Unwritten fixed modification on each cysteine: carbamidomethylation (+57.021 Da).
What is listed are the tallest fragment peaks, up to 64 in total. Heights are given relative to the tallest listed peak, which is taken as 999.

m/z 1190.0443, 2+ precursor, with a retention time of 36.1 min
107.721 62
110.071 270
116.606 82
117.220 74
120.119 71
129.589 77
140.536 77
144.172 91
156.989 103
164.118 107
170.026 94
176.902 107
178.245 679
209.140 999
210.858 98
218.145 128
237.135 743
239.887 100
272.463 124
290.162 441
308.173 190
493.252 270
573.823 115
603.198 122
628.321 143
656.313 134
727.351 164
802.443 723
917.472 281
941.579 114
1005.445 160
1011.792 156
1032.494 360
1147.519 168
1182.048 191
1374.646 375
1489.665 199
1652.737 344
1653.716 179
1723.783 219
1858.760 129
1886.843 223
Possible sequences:
1. HVAGQYAYDNLDDDGE[+14.0157]AQTLR[+14.0157] (prob. 70%)
2. HVAGQYAYDNLDDD[+14.0157]GE[+14.0157]AQTLR (prob. 15%)
3. something unlisted (prob. 15%)
Peak annotations under the best match: 110.071 is H immonium | 209.140 is a2 | 237.135 is b2 | 290.162 is b3-H2O | 308.173 is b3 | 493.252 is b5 | 628.321 is a6 | 656.313 is b6 | 727.351 is b7 | 802.443 is y7 | 917.472 is y8 | 1005.445 is b9 | 1032.494 is y9 | 1147.519 is y10 | 1374.646 is y12 | 1489.665 is y13 | 1652.737 is y14 | 1723.783 is y15 | 1886.843 is y16

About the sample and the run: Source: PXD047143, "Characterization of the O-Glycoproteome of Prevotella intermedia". Organism(s): Prevotella intermedia ATCC 25611 = DSM 20706. The sample: strain: ATCC 25611. The peptides come from proteins digested with trypsin. The mass spectrometer used for acquisition was Orbitrap Fusion Lumos.